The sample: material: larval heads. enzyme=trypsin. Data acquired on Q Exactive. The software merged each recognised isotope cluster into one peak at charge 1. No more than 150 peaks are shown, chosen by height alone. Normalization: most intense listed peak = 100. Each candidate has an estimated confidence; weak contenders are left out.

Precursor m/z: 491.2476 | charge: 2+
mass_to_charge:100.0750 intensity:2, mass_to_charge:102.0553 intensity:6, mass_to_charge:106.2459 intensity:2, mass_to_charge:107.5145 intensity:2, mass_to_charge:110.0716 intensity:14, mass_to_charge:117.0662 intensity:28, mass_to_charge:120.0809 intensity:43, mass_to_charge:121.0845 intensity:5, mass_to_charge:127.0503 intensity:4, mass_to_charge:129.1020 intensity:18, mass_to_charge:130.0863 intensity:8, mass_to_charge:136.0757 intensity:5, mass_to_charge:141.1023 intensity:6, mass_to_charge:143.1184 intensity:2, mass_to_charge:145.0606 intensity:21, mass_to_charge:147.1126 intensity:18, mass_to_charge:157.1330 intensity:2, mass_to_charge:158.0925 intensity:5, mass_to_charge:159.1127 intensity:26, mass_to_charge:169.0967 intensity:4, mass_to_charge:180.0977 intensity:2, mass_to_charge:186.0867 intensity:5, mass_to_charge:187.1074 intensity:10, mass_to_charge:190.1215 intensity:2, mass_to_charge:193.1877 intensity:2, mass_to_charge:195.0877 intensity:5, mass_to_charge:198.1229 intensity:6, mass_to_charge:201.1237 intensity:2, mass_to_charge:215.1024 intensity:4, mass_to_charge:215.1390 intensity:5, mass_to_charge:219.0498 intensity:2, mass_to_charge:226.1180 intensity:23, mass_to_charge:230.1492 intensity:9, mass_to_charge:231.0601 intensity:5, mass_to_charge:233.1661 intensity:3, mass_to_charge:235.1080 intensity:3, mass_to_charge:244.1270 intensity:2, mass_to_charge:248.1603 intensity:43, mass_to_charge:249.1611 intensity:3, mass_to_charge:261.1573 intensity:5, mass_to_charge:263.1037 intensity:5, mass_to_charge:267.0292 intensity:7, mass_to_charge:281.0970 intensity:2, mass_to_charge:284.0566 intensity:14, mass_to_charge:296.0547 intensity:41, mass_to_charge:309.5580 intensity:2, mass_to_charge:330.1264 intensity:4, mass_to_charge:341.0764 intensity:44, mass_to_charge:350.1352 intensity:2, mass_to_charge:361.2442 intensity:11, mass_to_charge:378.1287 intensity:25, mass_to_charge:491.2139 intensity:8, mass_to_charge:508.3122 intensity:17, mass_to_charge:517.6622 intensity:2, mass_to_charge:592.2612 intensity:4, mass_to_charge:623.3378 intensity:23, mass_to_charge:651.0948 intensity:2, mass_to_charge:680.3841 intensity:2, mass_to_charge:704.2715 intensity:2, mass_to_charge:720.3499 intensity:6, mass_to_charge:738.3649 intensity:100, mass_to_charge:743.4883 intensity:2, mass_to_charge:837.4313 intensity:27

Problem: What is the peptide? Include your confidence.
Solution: GSVDDFLTK [99%]

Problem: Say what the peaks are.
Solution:
| m/z | ion |
|---|---|
| 117.0662 | a2 |
| 120.0809 | immonium F |
| 121.0845 | immonium F isotope |
| 127.0503 | b2-18 |
| 129.1020 | y1-18 |
| 130.0863 | y1-17 |
| 145.0606 | b2 |
| 147.1126 | y1 |
| 159.1127 | int SV-28 |
| 169.0967 | int SV-18 |
| 187.1074 | int SV |
| 215.1024 | int VD |
| 215.1390 | int LT |
| 226.1180 | b3-18 |
| 230.1492 | y2-18 |
| 231.0601 | int DD |
| 233.1661 | int FL-28 |
| 235.1080 | int DF-28 |
| 244.1270 | b3 |
| 248.1603 | y2 |
| 249.1611 | y2 isotope |
| 261.1573 | int FL |
| 263.1037 | int DF |
| 330.1264 | int VDD |
| 361.2442 | y3 |
| 378.1287 | int DDF |
| 491.2139 | int DDFL |
| 508.3122 | y4 |
| 623.3378 | y5 |
| 720.3499 | y6-18 |
| 738.3649 | y6 |
| 837.4313 | y7 |

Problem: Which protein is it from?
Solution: Serotransferrin (tfa, B8JL43), residues 634 to 642.